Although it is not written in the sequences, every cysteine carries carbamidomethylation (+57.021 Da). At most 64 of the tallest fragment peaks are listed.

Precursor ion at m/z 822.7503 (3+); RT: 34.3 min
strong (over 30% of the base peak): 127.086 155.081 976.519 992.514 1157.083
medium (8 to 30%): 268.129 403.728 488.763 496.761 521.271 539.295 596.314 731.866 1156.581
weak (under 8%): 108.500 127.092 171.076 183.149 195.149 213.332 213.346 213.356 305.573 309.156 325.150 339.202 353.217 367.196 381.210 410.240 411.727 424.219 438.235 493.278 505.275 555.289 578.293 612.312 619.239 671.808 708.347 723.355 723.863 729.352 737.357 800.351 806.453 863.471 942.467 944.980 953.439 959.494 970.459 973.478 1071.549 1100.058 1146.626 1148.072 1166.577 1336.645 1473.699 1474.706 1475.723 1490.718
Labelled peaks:
a2: 127.086
b2: 155.081
int(P[Oxidation]G): 171.076
b3: 268.129
b4: 325.150
int(P[Oxidation]GPV): 367.196
int(IP[Oxidation]GP): 381.210
y8(2+): 403.728
int(P[Oxidation]GPVG): 424.219
int(PVGPS): 438.235
y10(2+): 488.763
a6: 493.278
b6: 521.271
y5: 539.295
b7: 578.293
y6: 596.314
b17-NH3(2+): 737.357
y8: 806.453
y9: 863.471
y20(2+): 944.980
y10-NH3: 959.494
y10: 976.519
y23(2+): 1071.549
y24(2+): 1100.058
y12: 1146.626
y25-NH3(2+): 1148.072
y25(2+): 1156.581
y25(2+)+i: 1157.083
b17-NH3: 1473.699
b17-NH3+i: 1474.706
b17: 1490.718
Matches:
1. GPP[Oxidation]GPVGPSGKDGSNGIP[Oxidation]GPIGPP[Oxidation]GPR - 35%

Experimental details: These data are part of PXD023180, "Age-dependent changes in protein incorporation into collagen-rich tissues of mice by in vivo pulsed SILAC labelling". Taxonomy: Mus musculus. Experimental condition: treatment: pulsed SILAC heavy lysine diet. Cleavage enzyme: trypsin. Fragmentation used: HCD.